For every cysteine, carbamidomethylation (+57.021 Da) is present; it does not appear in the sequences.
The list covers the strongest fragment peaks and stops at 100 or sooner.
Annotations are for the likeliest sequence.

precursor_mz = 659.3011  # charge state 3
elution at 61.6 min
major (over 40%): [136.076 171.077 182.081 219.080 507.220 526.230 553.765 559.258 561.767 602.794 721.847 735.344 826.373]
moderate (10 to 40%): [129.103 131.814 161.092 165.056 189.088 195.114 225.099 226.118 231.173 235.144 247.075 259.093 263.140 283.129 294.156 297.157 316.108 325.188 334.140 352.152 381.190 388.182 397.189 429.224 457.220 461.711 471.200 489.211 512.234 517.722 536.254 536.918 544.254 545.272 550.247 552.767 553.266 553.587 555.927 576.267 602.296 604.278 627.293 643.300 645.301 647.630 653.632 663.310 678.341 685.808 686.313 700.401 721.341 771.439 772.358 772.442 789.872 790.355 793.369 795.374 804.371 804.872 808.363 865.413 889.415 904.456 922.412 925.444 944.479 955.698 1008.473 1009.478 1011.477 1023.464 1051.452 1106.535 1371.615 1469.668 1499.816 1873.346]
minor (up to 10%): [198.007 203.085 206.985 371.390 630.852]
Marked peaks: y1 +Y at 182.081, y2 +T at 283.129, y4 +HS at 507.220, y6 +GV at 663.310, y7 +Y at 826.373, y8 +V at 925.444, y14^2 at 865.413, b2 +DM at 247.075, b4 +FR at 550.247, b5 +K at 678.341, b6 +N[Deamidated] at 793.369, b6^2 at 397.189, b7 +E at 922.412, b7^2 at 461.711, b8 +E at 1051.452, b8^2 at 526.230, b11^2 +VYG at 685.808, b12 +V at 1469.668, b12^2 at 735.344, y3-H2O at 352.152, y4-H2O at 489.211, y6-H2O at 645.301, y7-H2O at 808.363, b6-H2O^2 at 388.182, b8-NH3^2 at 517.722, a2 at 219.080, a8 at 1023.464, precursor-NH3^3 at 653.632, internal GVH at 294.156, internal GVHS at 381.190, internal YGVH at 457.220, Y immonium at 136.076, b11^2+i at 686.313
ID: DMFRKN[Deamidated]EEVYGVHSTY, probability 0.99
Modified residues: deamidation on N6
Calculated monoisotopic mass: 1974.8782 Da
Mass error: +1.7 ppm
Cleavages seen: 12 of 15
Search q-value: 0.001
Organism: Trichoplusia ni
Precursor neutral mass: 1974.881 Da

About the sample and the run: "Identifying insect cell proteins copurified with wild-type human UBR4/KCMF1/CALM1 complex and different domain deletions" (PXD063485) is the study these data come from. Sampled organism(s): Trichoplusia ni. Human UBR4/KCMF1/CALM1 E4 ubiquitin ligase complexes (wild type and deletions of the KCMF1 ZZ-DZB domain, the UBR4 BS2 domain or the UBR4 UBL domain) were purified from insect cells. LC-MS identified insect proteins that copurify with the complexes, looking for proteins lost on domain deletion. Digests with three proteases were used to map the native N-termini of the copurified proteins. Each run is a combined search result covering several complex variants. Proteolytic enzyme: Asp-N. Fragmentation by HCD; spectra measured on Orbitrap Exploris 480.